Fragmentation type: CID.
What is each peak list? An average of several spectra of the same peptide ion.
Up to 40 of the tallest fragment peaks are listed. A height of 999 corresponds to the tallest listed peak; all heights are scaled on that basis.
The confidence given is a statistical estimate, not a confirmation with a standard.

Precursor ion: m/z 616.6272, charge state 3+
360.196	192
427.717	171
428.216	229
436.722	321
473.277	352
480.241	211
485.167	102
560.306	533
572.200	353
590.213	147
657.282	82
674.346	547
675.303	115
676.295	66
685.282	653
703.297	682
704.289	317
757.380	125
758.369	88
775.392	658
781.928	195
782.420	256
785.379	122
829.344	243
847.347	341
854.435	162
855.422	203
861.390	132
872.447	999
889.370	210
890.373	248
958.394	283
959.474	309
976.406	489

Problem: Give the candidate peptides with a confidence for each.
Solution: DHYSSLWSPTNSIGQR
Confidence: 99%

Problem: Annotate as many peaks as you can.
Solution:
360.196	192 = y_3
427.717	171 = y_8-H2O 2+
428.216	229 = y_8-NH3 2+
436.722	321 = y_8 2+
473.277	352 = y_4
480.241	211 = y_9 2+
485.167	102 = b_4-H2O
560.306	533 = y_5
572.200	353 = b_5-H2O
590.213	147 = b_5
657.282	82 = none
674.346	547 = y_6
675.303	115 = a_6
676.295	66 = a_6 isotope
685.282	653 = b_6-H2O
703.297	682 = b_6
704.289	317 = b_6 isotope
757.380	125 = y_7-H2O
758.369	88 = y_7-NH3
775.392	658 = y_7
781.928	195 = none
782.420	256 = none
785.379	122 = none
829.344	243 = none
847.347	341 = none
854.435	162 = y_8-H2O
855.422	203 = y_8-NH3
861.390	132 = none
872.447	999 = y_8
889.370	210 = b_7
890.373	248 = none
958.394	283 = b_8-H2O
959.474	309 = y_9
976.406	489 = b_8

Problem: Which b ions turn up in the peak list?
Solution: b5, b6, b7 and b8.

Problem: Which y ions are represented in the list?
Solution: y3, y4, y5, y6, y7, y8 and y9.